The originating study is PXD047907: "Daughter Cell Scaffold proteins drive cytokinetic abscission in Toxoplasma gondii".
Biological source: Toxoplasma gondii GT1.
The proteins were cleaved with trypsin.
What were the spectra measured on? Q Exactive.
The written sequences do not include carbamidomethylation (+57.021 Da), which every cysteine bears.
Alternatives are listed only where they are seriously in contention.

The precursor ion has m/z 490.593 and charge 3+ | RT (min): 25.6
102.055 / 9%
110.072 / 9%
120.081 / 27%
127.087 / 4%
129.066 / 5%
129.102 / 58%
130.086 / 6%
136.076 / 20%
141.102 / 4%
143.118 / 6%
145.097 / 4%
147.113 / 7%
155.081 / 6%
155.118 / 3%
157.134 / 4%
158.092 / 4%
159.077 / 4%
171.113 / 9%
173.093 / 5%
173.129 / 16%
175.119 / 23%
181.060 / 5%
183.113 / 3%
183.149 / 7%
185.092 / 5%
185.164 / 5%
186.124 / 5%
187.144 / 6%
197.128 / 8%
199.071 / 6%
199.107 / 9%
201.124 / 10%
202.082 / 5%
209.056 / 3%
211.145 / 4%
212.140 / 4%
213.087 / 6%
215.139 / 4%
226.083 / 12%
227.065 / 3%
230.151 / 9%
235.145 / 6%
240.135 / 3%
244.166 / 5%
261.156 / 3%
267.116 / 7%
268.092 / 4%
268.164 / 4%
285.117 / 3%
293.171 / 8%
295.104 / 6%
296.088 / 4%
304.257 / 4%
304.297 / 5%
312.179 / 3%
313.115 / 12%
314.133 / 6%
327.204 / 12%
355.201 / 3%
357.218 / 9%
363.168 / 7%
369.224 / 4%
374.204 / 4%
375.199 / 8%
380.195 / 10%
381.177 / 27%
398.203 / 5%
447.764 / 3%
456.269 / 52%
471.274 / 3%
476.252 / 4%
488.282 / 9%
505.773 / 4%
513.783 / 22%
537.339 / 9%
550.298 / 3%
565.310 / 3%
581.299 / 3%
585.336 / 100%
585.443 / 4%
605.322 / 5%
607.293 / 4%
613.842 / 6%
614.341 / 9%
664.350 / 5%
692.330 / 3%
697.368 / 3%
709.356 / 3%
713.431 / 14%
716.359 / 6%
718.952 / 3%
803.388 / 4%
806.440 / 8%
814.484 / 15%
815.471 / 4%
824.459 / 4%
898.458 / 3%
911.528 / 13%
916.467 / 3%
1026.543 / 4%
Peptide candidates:
#1 ENSIDPTKPLAER (0.99)
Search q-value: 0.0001
Peak annotations: 102.055 [a1] | 158.092 [y1-NH3] | 175.119 [y1] | 226.083 [b2-H2O] | 227.065 [b2-NH3] | 293.171 [y5(2+)] | 313.115 [b3-H2O] | 314.133 [int(DPT)] | 327.204 [int(PTK)] | 357.218 [y6(2+)] | 375.199 [y3] | 456.269 [y8(2+)] | 488.282 [y4] | 513.783 [y9(2+)] | 537.339 [int(PTKPL)] | 585.336 [y5] | 605.322 [y11-NH3(2+)] | 613.842 [y11(2+)] | 614.341 [y11(2+)+i] | 713.431 [y6] | 814.484 [y7] | 911.528 [y8]